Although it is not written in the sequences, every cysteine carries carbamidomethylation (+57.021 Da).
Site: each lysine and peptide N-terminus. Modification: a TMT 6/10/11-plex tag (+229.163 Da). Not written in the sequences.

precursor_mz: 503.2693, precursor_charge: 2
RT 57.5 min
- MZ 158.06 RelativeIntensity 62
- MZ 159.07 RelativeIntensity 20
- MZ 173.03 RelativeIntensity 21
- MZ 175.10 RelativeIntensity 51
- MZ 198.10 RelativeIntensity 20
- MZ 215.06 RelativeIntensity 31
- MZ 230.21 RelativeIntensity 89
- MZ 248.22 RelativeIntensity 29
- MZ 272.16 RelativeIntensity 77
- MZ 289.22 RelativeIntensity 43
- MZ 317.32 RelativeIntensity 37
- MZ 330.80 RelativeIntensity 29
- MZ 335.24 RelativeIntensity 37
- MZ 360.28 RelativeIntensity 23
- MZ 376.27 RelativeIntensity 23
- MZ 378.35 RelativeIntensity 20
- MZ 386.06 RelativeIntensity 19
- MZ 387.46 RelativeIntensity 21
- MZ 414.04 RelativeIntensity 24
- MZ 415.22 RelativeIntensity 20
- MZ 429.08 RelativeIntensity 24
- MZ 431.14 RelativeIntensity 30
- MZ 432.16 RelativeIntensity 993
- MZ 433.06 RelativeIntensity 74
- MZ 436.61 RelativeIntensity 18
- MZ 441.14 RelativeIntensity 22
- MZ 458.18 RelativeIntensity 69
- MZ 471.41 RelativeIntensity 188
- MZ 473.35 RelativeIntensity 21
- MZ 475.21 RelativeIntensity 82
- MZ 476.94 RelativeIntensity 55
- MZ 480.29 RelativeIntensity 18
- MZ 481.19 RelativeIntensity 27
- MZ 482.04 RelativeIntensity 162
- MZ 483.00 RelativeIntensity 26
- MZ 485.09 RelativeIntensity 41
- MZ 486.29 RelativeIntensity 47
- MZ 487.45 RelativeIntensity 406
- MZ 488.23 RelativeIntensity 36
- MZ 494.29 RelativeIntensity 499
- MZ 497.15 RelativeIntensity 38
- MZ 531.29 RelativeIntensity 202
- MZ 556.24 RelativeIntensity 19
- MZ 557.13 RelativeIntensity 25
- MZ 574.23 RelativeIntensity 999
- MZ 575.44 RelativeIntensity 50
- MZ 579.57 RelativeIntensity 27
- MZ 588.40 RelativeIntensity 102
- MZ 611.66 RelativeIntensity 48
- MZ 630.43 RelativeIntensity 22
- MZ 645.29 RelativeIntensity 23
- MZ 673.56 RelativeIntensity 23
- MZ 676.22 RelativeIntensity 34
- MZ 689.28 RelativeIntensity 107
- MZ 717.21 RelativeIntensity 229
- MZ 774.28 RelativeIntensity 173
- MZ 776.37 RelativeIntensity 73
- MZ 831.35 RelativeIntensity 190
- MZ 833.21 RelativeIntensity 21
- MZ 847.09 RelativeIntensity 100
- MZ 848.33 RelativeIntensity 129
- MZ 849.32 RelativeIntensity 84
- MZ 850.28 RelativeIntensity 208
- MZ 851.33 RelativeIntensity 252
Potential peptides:
- SDVWGGR (0.99)
Modifications: only the fixed ones; Precursor error: -0.2 ppm; Matched intensity: 57%; Backbone bonds with an ion: 6 of 6; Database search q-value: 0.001; Protein: DDB1- and CUL4-associated factor 13 (PAPYR_241, A0ABQ8V1Q6); Location: 130-136; Precursor neutral mass: 1004.524 Da; Residues whose order the peaks leave open: none
Peak assignments:
- MZ 158.06 RelativeIntensity 62 label y1-NH3
- MZ 159.07 RelativeIntensity 20 label unknown
- MZ 173.03 RelativeIntensity 21 label unknown
- MZ 175.10 RelativeIntensity 51 label y1
- MZ 198.10 RelativeIntensity 20 label unknown
- MZ 215.06 RelativeIntensity 31 label y2-NH3
- MZ 230.21 RelativeIntensity 89 label unknown
- MZ 248.22 RelativeIntensity 29 label unknown
- MZ 272.16 RelativeIntensity 77 label y3-NH3
- MZ 289.22 RelativeIntensity 43 label unknown
- MZ 317.32 RelativeIntensity 37 label unknown
- MZ 330.80 RelativeIntensity 29 label unknown
- MZ 335.24 RelativeIntensity 37 label unknown
- MZ 360.28 RelativeIntensity 23 label unknown
- MZ 376.27 RelativeIntensity 23 label unknown
- MZ 378.35 RelativeIntensity 20 label unknown
- MZ 386.06 RelativeIntensity 19 label unknown
- MZ 387.46 RelativeIntensity 21 label unknown
- MZ 414.04 RelativeIntensity 24 label unknown
- MZ 415.22 RelativeIntensity 20 label unknown
- MZ 429.08 RelativeIntensity 24 label unknown
- MZ 431.14 RelativeIntensity 30 label unknown
- MZ 432.16 RelativeIntensity 993 label b2
- MZ 433.06 RelativeIntensity 74 label b2 13C
- MZ 436.61 RelativeIntensity 18 label unknown
- MZ 441.14 RelativeIntensity 22 label unknown
- MZ 458.18 RelativeIntensity 69 label y4-NH3
- MZ 471.41 RelativeIntensity 188 label unknown
- MZ 473.35 RelativeIntensity 21 label unknown
- MZ 475.21 RelativeIntensity 82 label y4
- MZ 476.94 RelativeIntensity 55 label unknown
- MZ 480.29 RelativeIntensity 18 label unknown
- MZ 481.19 RelativeIntensity 27 label unknown
- MZ 482.04 RelativeIntensity 162 label unknown
- MZ 483.00 RelativeIntensity 26 label unknown
- MZ 485.09 RelativeIntensity 41 label unknown
- MZ 486.29 RelativeIntensity 47 label unknown
- MZ 487.45 RelativeIntensity 406 label unknown
- MZ 488.23 RelativeIntensity 36 label unknown
- MZ 494.29 RelativeIntensity 499 label prec-H2O^2+
- MZ 497.15 RelativeIntensity 38 label unknown
- MZ 531.29 RelativeIntensity 202 label b3
- MZ 556.24 RelativeIntensity 19 label y5-H2O
- MZ 557.13 RelativeIntensity 25 label unknown
- MZ 574.23 RelativeIntensity 999 label y5
- MZ 575.44 RelativeIntensity 50 label unknown
- MZ 579.57 RelativeIntensity 27 label unknown
- MZ 588.40 RelativeIntensity 102 label unknown
- MZ 611.66 RelativeIntensity 48 label unknown
- MZ 630.43 RelativeIntensity 22 label unknown
- MZ 645.29 RelativeIntensity 23 label unknown
- MZ 673.56 RelativeIntensity 23 label unknown
- MZ 676.22 RelativeIntensity 34 label unknown
- MZ 689.28 RelativeIntensity 107 label y6
- MZ 717.21 RelativeIntensity 229 label b4
- MZ 774.28 RelativeIntensity 173 label b5
- MZ 776.37 RelativeIntensity 73 label unknown
- MZ 831.35 RelativeIntensity 190 label b6
- MZ 833.21 RelativeIntensity 21 label unknown
- MZ 847.09 RelativeIntensity 100 label unknown
- MZ 848.33 RelativeIntensity 129 label unknown
- MZ 849.32 RelativeIntensity 84 label unknown
- MZ 850.28 RelativeIntensity 208 label unknown
- MZ 851.33 RelativeIntensity 252 label unknown

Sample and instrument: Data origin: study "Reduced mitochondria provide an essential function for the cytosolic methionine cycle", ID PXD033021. Sampled organism(s): Paratrimastix pyriformis. Experimental condition: material: cells; tmt channels: differential centrifugation subcellular fractions (LOPIT). Protease for the digest: trypsin. Fragment spectra were generated by CID and measured on Orbitrap Fusion. MS2 resolution: low (0.5 m/z tolerance).